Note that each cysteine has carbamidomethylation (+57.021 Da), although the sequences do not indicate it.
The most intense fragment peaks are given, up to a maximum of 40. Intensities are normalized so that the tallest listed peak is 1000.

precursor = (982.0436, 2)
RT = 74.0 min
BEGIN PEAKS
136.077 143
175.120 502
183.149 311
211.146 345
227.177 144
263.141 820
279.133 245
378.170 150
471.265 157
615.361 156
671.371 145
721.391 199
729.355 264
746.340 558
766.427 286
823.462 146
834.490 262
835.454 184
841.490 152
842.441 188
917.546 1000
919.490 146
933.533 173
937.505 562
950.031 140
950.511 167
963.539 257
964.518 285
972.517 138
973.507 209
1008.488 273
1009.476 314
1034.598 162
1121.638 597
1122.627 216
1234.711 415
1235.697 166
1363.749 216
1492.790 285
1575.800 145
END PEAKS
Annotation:
m/z 175.120: y1 +R
m/z 721.391: y6
m/z 834.490: y7 +L
m/z 1034.598: y9 +TV
m/z 1121.638: y10 +S
m/z 1234.711: y11 +I
m/z 1363.749: y12 +E
m/z 1492.790: y13 +E
m/z 211.146: b2 +PL
m/z 471.265: b4 +LM(ox)
m/z 729.355: b6 +EE
m/z 842.441: b7 +I
m/z 183.149: a2
m/z 950.031: prec-CH4SO 2+
m/z 973.507: prec-NH3 2+
m/z 136.077: Y immonium
Sequence: PLLM(ox)EEISTVLQYVVGR - confident
Elemental formula: C88H147N21O27S | Mass error: +11.7 ppm | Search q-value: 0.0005 | Source protein: Nuclear pore complex protein Nup205 (NUP205, Q92621) | Protein positions: 1253-1269 | Measured neutral mass: 1962.073 Da | Order not shown by the fragments: P1-L2, L3-M4, T9-V10, Q12-G16

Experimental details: Sampled organism(s): Homo sapiens. The sample: material: kidney biopsy, formalin-fixed paraffin-embedded; clinical group: focal segmental glomerulosclerosis (children). Peptides were generated by digestion with trypsin. Mass spectrometer: Q Exactive HF. Fragmentation method: HCD.